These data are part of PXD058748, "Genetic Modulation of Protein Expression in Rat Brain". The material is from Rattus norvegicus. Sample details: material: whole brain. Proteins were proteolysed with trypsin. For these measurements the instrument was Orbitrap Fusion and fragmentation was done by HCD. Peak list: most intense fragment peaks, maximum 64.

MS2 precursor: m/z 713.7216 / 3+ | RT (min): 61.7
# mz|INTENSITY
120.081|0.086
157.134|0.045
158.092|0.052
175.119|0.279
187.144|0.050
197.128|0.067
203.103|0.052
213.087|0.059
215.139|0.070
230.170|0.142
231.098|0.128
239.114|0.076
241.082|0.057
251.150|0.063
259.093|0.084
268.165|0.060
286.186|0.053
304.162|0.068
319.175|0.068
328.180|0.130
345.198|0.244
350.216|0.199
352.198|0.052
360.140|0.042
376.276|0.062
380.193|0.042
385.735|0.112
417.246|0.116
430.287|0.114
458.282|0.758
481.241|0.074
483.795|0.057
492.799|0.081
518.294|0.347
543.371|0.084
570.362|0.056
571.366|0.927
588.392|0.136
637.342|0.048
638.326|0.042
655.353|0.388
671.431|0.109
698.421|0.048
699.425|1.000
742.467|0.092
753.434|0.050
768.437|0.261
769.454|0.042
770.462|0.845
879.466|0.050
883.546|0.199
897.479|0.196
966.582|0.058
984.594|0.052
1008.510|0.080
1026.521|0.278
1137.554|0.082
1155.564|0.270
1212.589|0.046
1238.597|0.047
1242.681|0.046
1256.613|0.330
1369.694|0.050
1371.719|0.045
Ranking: {"(tmt)-DLLQALTEEELHTLER": 0.99}
PTMs: a TMT 6/10/11-plex tag on the N-terminus
Calculated mass: 2138.1422 Da
Measured neutral mass: 2138.143 Da
Order not fixed by the main ion series: none
Peak assignments: [(158.092, "y1-NH3"), (175.119, "y1"), (187.144, "int(LT-CO)"), (197.128, "int(LT-H2O)"), (203.103, "int(TE-CO)"), (213.087, "int(TE-H2O)"), (215.139, "int(LT)"), (230.170, "cleaved tag"), (231.098, "int(TE)"), (239.114, "int(HT)"), (241.082, "int(EE-H2O)"), (251.150, "int(LH)"), (259.093, "int(EE)"), (304.162, "y2"), (319.175, "y5-H2O++"), (328.180, "y5++"), (345.198, "b1"), (352.198, "int(LHT)"), (360.140, "int(TEE)"), (380.193, "int(ELH)"), (417.246, "y3"), (430.287, "a2"), (458.282, "b2"), (481.241, "int(ELHT)"), (518.294, "y4"), (543.371, "a3"), (571.366, "b3"), (637.342, "y5-H2O"), (638.326, "y5-NH3"), (655.353, "y5"), (671.431, "a4"), (699.425, "b4"), (742.467, "a5"), (753.434, "b5-NH3"), (768.437, "y6"), (770.462, "b5"), (879.466, "y7-H2O"), (883.546, "b6"), (897.479, "y7"), (966.582, "b7-H2O"), (984.594, "b7"), (1008.510, "y8-H2O"), (1026.521, "y8"), (1137.554, "y9-H2O"), (1155.564, "y9"), (1238.597, "y10-H2O"), (1242.681, "b9"), (1256.613, "y10"), (1369.694, "y11"), (1371.719, "b10")]